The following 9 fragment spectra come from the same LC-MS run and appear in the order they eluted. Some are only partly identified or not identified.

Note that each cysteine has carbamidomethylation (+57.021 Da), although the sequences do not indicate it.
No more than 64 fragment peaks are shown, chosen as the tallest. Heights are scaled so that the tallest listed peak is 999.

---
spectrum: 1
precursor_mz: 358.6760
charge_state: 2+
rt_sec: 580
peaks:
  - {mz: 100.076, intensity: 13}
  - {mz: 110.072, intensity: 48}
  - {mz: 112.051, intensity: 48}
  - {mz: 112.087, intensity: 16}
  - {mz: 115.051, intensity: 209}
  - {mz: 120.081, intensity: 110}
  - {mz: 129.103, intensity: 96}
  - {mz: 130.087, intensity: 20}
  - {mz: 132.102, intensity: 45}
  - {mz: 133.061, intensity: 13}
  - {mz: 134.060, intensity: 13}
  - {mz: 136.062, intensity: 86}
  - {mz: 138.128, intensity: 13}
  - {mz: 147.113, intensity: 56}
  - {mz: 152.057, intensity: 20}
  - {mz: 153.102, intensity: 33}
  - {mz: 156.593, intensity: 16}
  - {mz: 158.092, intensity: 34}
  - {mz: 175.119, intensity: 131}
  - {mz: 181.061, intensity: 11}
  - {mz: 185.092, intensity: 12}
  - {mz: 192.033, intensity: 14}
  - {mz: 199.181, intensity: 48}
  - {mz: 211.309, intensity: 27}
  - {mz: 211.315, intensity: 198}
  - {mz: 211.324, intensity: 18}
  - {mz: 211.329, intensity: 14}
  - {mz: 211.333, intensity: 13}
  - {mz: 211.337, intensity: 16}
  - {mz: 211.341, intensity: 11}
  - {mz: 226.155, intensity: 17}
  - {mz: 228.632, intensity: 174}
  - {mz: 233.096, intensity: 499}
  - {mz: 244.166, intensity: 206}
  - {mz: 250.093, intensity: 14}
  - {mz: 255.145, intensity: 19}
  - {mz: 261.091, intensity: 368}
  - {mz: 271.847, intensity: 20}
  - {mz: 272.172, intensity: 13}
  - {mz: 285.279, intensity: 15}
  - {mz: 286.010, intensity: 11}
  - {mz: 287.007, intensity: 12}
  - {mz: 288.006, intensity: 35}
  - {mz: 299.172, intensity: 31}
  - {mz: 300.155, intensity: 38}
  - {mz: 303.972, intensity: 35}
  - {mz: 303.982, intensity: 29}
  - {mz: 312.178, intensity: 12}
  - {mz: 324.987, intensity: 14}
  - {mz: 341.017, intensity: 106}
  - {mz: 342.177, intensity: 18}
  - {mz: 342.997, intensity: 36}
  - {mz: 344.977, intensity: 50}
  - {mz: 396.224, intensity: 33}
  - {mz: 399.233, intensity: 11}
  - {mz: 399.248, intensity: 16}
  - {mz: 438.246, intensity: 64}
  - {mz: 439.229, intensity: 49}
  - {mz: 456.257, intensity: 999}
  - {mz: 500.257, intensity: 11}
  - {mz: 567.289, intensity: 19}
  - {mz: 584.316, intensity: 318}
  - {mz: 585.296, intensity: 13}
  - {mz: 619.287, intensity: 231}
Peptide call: not identified

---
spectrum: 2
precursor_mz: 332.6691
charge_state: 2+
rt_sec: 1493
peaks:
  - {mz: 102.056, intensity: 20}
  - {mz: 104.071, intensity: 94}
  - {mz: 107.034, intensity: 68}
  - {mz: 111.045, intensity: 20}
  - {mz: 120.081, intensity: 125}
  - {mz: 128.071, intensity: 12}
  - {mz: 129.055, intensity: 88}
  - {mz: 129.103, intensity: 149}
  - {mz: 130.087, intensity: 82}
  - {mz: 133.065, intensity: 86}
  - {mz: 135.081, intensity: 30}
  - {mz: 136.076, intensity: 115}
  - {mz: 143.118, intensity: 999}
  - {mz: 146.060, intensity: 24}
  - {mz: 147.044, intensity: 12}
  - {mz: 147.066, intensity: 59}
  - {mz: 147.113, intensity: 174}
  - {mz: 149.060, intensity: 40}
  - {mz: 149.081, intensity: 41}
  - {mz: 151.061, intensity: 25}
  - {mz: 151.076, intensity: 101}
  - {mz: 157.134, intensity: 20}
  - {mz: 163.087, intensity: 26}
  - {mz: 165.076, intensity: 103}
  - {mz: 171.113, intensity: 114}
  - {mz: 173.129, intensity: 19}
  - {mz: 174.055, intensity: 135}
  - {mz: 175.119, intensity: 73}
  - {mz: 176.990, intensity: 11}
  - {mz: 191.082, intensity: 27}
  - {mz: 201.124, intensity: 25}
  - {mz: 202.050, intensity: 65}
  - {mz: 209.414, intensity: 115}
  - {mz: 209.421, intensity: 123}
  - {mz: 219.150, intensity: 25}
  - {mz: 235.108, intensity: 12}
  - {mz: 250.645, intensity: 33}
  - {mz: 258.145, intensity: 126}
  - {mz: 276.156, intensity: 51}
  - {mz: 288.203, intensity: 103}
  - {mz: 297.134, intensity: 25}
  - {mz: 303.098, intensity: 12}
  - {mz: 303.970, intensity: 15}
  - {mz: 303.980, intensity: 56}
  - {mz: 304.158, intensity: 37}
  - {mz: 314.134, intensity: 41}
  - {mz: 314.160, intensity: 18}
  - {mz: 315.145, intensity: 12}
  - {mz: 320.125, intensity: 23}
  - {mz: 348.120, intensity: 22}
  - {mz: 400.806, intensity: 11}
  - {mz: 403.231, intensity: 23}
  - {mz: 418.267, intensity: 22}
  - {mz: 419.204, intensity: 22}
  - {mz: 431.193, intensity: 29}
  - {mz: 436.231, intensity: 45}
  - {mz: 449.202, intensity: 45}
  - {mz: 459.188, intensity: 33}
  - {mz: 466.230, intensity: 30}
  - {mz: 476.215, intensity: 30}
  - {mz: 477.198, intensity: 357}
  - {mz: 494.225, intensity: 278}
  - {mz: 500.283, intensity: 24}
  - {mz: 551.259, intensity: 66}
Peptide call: none found

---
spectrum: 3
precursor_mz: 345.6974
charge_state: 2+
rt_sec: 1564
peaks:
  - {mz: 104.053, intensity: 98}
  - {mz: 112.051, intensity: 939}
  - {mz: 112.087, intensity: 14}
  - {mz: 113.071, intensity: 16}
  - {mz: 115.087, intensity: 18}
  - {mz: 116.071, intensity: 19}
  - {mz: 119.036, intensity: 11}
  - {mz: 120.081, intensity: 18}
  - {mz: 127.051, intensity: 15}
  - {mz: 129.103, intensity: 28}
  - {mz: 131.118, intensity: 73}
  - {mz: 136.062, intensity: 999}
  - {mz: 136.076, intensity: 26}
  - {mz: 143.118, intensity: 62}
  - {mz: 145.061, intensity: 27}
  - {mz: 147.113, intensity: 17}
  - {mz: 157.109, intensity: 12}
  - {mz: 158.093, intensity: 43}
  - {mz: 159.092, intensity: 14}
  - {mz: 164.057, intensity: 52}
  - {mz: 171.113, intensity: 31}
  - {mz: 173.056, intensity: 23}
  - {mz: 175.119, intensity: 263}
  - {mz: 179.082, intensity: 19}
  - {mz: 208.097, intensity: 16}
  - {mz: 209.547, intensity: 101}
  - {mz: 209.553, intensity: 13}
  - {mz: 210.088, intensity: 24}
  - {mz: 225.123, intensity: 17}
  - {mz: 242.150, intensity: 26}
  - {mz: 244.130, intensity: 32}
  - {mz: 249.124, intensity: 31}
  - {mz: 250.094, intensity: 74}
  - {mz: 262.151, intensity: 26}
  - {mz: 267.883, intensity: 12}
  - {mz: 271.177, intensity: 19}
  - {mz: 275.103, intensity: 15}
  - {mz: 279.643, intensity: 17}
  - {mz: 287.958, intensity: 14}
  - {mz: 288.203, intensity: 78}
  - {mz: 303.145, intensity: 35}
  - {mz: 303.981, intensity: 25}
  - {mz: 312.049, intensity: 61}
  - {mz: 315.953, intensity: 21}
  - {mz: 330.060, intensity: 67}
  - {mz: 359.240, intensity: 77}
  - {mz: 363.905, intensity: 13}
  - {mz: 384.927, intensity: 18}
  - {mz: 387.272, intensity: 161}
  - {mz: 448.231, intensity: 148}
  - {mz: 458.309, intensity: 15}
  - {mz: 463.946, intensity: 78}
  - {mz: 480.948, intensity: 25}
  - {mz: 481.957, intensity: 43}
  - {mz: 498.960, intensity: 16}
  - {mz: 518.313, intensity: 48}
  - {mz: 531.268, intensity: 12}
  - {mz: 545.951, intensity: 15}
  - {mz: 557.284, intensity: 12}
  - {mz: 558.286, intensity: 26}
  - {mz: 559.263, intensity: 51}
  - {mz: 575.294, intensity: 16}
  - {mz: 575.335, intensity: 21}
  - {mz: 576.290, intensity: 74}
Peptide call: unidentified

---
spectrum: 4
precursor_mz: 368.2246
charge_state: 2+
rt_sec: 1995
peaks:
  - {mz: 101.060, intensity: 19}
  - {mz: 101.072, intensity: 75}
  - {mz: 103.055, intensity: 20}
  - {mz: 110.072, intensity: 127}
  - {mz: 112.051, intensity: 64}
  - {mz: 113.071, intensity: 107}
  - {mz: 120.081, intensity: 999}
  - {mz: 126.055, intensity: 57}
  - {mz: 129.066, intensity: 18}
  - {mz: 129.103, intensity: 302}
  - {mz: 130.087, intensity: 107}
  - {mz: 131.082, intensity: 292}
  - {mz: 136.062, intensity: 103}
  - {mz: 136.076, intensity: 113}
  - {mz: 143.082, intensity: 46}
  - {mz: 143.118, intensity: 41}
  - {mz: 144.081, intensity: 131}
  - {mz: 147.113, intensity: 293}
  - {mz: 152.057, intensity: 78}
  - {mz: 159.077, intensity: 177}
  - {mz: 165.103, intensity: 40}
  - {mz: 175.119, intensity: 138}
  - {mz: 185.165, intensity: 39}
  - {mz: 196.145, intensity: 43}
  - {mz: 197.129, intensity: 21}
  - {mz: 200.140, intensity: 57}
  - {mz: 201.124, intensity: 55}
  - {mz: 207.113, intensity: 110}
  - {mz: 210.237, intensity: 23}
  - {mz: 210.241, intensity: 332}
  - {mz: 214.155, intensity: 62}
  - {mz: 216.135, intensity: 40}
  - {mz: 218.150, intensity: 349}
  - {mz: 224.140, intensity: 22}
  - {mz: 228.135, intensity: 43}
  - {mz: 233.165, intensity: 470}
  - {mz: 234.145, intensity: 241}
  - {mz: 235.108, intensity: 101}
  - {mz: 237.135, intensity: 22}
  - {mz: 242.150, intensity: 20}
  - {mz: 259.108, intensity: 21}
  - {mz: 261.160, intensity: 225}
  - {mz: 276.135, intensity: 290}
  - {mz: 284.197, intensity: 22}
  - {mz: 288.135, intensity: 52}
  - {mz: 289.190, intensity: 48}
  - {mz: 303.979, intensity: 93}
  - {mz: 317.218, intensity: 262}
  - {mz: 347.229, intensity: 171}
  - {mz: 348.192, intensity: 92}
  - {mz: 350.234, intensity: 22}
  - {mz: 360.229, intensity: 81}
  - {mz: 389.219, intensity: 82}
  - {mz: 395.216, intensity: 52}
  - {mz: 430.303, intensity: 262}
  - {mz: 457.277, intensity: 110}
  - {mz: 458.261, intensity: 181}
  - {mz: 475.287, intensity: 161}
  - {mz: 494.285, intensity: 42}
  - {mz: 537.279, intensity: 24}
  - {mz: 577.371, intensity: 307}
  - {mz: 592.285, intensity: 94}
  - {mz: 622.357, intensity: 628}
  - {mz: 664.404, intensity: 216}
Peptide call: ASFLVAK - good
Interpreted peaks:
120.081  F immonium
129.103  y1-H2O
130.087  y1-NH3
131.082  a2
147.113  y1
159.077  b2
200.140  y2-H2O
201.124  y2-NH3
218.150  y2
284.197  internal LVA
288.135  b3-H2O
289.190  y5^2
317.218  y3
348.192  internal SFL
360.229  internal FLV
430.303  y4
577.371  y5
664.404  y6

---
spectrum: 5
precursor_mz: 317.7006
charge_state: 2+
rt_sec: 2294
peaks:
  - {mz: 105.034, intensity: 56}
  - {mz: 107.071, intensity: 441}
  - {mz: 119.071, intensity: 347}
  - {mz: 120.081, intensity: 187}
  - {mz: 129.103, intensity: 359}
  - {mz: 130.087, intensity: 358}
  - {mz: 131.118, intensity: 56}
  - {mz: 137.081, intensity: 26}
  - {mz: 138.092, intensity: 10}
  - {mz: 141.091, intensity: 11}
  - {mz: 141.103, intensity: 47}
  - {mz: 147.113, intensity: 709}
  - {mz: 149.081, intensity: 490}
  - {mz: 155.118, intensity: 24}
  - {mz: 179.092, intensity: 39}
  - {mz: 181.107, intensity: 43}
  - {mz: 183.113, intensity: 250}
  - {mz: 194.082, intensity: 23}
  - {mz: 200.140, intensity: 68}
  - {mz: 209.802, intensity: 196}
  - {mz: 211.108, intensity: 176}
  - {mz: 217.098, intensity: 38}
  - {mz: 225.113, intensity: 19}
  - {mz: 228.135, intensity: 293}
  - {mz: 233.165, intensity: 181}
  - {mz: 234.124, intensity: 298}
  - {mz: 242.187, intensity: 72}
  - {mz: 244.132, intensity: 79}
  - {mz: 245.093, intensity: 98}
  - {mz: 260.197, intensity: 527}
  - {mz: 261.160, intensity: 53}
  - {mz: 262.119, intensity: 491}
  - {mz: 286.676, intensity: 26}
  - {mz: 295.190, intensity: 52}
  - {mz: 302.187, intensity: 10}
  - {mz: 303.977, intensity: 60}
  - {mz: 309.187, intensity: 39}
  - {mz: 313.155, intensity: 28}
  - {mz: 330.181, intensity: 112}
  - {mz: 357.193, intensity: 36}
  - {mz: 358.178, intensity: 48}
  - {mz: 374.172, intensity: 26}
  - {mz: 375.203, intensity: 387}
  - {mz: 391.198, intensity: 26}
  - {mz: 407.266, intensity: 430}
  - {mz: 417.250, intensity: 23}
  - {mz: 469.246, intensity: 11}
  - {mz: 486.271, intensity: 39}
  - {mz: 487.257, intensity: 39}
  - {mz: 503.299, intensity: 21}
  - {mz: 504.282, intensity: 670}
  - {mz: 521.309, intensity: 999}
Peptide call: none found

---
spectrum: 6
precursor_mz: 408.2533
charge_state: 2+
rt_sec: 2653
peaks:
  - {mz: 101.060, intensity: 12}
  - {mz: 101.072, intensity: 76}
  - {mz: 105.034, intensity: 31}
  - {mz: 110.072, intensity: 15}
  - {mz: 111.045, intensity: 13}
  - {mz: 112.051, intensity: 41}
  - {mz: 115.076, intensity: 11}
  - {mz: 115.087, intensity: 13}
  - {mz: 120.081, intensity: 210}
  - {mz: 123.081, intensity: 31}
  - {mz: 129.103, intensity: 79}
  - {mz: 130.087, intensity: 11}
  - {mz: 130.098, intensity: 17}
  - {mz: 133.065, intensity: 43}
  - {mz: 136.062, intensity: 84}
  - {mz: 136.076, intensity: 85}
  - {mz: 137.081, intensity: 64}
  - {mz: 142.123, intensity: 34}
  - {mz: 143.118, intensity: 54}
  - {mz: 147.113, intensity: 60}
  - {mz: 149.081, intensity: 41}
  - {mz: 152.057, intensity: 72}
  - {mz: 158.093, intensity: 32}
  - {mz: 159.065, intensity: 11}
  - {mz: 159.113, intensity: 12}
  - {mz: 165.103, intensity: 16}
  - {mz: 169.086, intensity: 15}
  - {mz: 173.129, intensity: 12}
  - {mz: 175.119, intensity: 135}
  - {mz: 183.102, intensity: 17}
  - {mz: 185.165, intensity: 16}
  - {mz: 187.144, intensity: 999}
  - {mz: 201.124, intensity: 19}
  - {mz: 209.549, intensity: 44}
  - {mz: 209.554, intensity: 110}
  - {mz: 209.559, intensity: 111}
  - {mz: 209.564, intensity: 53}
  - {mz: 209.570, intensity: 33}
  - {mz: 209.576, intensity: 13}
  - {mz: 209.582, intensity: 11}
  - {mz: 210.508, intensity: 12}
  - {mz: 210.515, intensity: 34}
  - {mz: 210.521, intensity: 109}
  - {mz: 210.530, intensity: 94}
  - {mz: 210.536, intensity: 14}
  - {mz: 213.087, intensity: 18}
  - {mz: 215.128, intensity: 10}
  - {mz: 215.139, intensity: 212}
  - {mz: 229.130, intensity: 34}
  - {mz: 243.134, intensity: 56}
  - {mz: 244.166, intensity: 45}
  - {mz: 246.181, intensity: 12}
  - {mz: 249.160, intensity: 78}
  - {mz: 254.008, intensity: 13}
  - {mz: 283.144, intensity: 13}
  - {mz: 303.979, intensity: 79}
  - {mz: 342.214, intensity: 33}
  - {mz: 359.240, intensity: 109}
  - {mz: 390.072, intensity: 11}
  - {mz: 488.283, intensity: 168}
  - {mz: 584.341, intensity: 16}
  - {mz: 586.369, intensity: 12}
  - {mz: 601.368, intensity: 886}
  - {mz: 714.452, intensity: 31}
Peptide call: TLLELAR - tentative; alternatively TILELAR - tentative
Interpreted peaks for the first candidate:
158.093  y1-NH3
175.119  y1
187.144  a2
215.139  b2
229.130  y2-NH3
243.134  internal LE
342.214  y3-NH3
359.240  y3
488.283  y4
584.341  y5-NH3
601.368  y5
714.452  y6

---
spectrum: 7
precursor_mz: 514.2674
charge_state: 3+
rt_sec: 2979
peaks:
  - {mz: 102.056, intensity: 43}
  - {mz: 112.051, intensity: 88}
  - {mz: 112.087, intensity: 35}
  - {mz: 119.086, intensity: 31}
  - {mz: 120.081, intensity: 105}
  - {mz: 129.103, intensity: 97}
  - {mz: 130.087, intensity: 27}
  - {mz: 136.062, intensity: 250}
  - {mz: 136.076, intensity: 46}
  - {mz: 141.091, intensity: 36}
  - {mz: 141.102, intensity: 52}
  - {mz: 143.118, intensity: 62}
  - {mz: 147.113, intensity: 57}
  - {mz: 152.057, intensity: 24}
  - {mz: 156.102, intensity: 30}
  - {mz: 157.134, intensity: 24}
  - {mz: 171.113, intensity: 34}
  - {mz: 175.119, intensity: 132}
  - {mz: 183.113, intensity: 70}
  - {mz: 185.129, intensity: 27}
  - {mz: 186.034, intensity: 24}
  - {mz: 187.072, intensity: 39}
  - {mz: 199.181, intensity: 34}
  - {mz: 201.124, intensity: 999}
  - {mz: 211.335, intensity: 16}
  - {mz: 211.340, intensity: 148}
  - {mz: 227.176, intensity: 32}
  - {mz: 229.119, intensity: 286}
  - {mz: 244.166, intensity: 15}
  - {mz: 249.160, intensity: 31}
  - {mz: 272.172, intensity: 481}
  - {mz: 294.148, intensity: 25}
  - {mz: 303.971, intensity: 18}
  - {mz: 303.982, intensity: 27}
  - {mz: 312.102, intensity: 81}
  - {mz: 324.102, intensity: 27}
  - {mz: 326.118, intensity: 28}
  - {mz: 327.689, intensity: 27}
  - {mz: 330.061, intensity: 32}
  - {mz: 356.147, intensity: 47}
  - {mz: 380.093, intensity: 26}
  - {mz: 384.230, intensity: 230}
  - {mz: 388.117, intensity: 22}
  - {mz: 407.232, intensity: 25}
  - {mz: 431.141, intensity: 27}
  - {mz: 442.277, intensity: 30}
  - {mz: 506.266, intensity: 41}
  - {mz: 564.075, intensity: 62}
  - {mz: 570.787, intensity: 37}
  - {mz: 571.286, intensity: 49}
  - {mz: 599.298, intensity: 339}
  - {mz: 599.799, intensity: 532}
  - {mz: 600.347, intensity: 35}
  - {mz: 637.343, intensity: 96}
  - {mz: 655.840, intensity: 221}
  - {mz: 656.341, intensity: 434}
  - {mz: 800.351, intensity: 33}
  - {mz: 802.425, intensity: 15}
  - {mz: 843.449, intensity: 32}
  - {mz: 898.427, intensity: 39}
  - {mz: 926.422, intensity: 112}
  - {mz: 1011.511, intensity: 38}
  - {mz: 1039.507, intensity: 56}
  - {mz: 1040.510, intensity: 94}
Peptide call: no reliable match

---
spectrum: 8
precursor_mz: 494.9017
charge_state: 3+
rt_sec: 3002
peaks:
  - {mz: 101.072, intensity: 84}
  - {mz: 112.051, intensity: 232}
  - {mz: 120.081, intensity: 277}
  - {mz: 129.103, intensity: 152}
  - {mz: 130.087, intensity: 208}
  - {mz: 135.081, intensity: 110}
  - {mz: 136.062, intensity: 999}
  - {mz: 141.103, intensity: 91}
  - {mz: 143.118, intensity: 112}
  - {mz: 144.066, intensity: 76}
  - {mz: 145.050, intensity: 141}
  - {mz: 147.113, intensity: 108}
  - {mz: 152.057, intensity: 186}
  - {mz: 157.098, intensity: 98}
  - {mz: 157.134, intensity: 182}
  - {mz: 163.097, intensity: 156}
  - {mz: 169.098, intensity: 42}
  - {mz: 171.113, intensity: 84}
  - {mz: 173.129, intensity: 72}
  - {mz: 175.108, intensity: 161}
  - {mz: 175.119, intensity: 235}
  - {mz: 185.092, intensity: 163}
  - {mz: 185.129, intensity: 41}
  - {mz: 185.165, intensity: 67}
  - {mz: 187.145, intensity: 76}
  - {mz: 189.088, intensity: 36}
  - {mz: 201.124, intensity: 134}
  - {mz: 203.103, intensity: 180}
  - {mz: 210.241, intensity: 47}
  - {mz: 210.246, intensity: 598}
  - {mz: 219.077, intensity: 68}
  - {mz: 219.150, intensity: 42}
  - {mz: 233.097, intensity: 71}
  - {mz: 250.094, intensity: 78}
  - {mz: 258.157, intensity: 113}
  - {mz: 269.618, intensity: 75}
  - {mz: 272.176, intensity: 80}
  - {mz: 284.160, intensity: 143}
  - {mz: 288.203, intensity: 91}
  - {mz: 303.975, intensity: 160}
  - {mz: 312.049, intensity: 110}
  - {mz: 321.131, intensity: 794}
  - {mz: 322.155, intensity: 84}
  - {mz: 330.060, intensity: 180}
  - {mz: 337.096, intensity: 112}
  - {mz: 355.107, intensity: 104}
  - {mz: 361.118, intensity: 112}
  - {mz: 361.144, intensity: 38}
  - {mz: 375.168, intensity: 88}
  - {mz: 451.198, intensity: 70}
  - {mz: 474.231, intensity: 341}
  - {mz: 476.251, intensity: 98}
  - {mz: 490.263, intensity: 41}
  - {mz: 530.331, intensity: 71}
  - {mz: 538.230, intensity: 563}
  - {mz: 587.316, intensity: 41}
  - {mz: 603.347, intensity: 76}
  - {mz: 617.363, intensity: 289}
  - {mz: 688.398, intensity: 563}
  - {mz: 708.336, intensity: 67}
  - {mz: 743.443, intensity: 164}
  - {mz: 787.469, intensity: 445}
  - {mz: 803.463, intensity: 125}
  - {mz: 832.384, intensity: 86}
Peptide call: none found

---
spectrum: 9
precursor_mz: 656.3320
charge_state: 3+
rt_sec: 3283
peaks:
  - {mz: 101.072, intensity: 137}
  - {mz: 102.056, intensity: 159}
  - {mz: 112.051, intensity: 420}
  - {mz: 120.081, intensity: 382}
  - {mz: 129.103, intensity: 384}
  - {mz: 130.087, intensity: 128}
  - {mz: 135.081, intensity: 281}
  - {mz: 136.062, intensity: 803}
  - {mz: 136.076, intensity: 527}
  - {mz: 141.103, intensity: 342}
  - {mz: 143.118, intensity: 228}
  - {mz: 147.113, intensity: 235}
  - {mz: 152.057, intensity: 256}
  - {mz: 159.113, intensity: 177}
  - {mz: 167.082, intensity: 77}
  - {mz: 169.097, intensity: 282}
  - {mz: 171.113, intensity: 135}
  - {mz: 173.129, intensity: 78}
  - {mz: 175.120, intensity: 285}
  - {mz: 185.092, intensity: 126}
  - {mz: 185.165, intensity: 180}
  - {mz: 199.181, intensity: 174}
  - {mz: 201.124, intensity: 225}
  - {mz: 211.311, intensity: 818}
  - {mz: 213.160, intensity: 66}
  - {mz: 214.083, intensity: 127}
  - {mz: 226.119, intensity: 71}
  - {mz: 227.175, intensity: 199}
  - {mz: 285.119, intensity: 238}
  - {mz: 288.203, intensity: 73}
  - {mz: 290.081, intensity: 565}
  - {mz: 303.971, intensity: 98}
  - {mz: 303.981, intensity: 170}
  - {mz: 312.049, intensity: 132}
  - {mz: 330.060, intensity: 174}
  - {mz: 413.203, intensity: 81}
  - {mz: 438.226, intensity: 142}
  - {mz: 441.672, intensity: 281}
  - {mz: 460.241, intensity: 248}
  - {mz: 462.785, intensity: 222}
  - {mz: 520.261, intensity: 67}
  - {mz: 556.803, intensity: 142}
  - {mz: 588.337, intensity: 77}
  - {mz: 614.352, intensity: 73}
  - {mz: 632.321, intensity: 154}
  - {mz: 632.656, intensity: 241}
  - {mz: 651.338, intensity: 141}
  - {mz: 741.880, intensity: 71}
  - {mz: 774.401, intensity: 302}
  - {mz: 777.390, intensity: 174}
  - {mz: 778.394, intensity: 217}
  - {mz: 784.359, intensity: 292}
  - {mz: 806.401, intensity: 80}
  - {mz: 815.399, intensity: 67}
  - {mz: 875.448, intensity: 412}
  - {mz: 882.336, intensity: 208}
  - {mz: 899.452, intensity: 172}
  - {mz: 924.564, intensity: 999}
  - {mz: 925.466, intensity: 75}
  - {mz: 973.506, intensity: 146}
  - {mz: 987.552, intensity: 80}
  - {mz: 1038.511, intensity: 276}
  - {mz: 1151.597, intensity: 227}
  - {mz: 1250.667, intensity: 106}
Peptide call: no confident match

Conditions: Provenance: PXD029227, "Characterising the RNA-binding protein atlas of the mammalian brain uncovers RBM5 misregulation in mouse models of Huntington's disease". Species sampled: Mus musculus. Conditions of this sample: material: brain hemisphere dissociated cells; genotype: wild type (R6/2 littermate); treatment: UV cross-linked (254 nm); extract: oligo(dT) pull-down of RNA-bound peptides; method: Q Exactive HF, C18 nanoLC, DDA. Digest: trypsin. Spectra were acquired by HCD fragmentation.